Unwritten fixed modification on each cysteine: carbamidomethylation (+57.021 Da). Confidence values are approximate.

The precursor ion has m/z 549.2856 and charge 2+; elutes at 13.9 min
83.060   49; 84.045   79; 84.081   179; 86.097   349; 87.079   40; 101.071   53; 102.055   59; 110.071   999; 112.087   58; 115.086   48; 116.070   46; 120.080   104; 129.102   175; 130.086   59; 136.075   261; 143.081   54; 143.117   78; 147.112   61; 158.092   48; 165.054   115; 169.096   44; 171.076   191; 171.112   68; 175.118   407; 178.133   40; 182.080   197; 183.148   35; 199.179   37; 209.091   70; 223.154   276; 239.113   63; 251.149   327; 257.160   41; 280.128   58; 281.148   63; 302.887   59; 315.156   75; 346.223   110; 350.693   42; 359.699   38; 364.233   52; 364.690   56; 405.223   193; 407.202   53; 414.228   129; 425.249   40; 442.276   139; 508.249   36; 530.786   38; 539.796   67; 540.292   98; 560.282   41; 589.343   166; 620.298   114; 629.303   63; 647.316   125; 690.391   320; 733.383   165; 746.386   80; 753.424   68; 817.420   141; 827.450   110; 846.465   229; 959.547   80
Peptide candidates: {"KM(+15.99)GVQSVAVY": "strong"}
Mods: oxidation on M2
Theoretical neutral mass: 1096.5587 Da
Precursor error: -1.9 ppm
Matched intensity: 19%
Cleavages seen: 5 of 9
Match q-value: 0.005
Protein match: Methylcrotonoyl-CoA carboxylase subunit alpha, mitochondrial (Mccc1, Q99MR8)
Position in protein: 66-75
Neutral mass: 1096.557 Da
Specificity: one end was not made by the enzyme
What each peak is:
83.060   49 <n/a>; 84.045   79 <Imm-Q-NH3>; 84.081   179 <Imm-K-NH3>; 86.097   349 <n/a>; 87.079   40 <n/a>; 101.071   53 <Imm-Q>; 102.055   59 <n/a>; 110.071   999 <n/a>; 112.087   58 <n/a>; 115.086   48 <n/a>; 116.070   46 <n/a>; 120.080   104 <n/a>; 129.102   175 <n/a>; 130.086   59 <n/a>; 136.075   261 <Imm-Y>; 143.081   54 <n/a>; 143.117   78 <n/a>; 147.112   61 <n/a>; 158.092   48 <n/a>; 165.054   115 <n/a>; 169.096   44 <n/a>; 171.076   191 <n/a>; 171.112   68 <n/a>; 175.118   407 <n/a>; 178.133   40 <n/a>; 182.080   197 <y1>; 183.148   35 <n/a>; 199.179   37 <n/a>; 209.091   70 <n/a>; 223.154   276 <n/a>; 239.113   63 <n/a>; 251.149   327 <n/a>; 257.160   41 <n/a>; 280.128   58 <n/a>; 281.148   63 <y2>; 302.887   59 <n/a>; 315.156   75 <b6-H2O²⁺>; 346.223   110 <n/a>; 350.693   42 <n/a>; 359.699   38 <n/a>; 364.233   52 <n/a>; 364.690   56 <b7-H2O²⁺>; 405.223   193 <n/a>; 407.202   53 <n/a>; 414.228   129 <n/a>; 425.249   40 <n/a>; 442.276   139 <n/a>; 508.249   36 <n/a>; 530.786   38 <n/a>; 539.796   67 <n/a>; 540.292   98 <n/a>; 560.282   41 <b5>; 589.343   166 <n/a>; 620.298   114 <n/a>; 629.303   63 <b6-H2O>; 647.316   125 <b6>; 690.391   320 <n/a>; 733.383   165 <n/a>; 746.386   80 <b7>; 753.424   68 <b8-CH4SO>; 817.420   141 <b8>; 827.450   110 <n/a>; 846.465   229 <n/a>; 959.547   80 <n/a>

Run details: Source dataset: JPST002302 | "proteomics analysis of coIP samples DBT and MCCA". The biological source of the sample is Mus musculus. Experimental condition: genotype: wild type; treatment: anti-MCCA antibody pull-down. Peptides were generated by digestion with trypsin. Setup: Q Exactive, HCD.